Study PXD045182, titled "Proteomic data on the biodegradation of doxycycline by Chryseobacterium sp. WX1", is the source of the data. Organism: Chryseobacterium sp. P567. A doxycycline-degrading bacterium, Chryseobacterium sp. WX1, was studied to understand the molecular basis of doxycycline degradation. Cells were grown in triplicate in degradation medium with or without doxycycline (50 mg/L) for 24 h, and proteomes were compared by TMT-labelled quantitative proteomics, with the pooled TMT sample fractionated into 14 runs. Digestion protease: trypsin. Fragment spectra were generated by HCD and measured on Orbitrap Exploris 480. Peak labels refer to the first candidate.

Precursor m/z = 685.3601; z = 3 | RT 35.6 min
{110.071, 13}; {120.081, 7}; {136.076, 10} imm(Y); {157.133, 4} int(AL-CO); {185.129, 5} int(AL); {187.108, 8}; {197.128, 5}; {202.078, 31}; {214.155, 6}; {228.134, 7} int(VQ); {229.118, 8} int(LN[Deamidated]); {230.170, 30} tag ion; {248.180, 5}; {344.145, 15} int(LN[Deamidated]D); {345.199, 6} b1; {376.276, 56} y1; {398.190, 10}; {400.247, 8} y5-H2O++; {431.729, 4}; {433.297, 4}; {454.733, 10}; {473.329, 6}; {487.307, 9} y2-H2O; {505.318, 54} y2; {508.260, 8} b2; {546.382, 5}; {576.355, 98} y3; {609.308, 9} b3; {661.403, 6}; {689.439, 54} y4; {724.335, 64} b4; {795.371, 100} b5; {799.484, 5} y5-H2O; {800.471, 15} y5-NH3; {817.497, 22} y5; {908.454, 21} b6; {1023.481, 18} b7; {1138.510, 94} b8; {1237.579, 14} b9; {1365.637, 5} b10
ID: [TMT6plex]-DYTDALN[Deamidated]DVQLAEK[TMT6plex] (prob. 99%)
Modified residues: a TMT 6/10/11-plex tag on the N-terminus, deamidation on N7 and a TMT 6/10/11-plex tag on K14; Mass error: -1.8 ppm; Bond coverage: 13 of 13; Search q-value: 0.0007; Observed mass: 2053.058 Da; Order not fixed by the main ion series: none